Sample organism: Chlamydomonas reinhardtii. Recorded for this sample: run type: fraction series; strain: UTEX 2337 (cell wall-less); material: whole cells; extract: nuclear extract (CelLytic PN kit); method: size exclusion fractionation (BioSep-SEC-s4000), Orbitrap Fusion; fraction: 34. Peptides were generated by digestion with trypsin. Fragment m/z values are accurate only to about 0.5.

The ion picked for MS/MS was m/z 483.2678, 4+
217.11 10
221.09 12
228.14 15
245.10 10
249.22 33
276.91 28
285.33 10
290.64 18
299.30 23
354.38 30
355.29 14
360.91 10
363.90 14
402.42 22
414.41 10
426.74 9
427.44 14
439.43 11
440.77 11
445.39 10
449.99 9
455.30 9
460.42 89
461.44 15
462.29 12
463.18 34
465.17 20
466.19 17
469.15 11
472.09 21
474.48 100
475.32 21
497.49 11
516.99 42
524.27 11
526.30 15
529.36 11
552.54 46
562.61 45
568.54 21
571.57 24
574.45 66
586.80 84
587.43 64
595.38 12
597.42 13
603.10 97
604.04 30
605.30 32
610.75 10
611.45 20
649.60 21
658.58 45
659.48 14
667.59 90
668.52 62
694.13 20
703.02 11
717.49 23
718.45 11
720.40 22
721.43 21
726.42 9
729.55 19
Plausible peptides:
#1 VKVQAAETALPDFDLGKK, 99%
PTMs: none | Elemental formula: C87H144N22O27 | Theoretical neutral mass: 1929.0571 Da | Error: -7.8 ppm | Share of listed intensity explained: 30% | Cleavages seen: 8 of 17 | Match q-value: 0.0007 | Protein match: Uncharacterized protein (CHLRE_07g315400v5, A8I699) | Taxon: Chlamydomonas reinhardtii | Neutral mass: 1929.042 Da
Assigned peaks: 228.14 (b2 or b4++) | 299.30 (b6++ or a3) | 363.90 (b7++) | 414.41 (b8++) | 445.39 (y4) | 449.99 (b9++) | 455.30 (b4) | 460.42 (y8++) | 516.99 (y9++) | 526.30 (b5) | 552.54 (y10++) | 597.42 (b6) | 603.10 (y11++) | 667.59 (y12++) | 703.02 (y13++) | 726.42 (b7)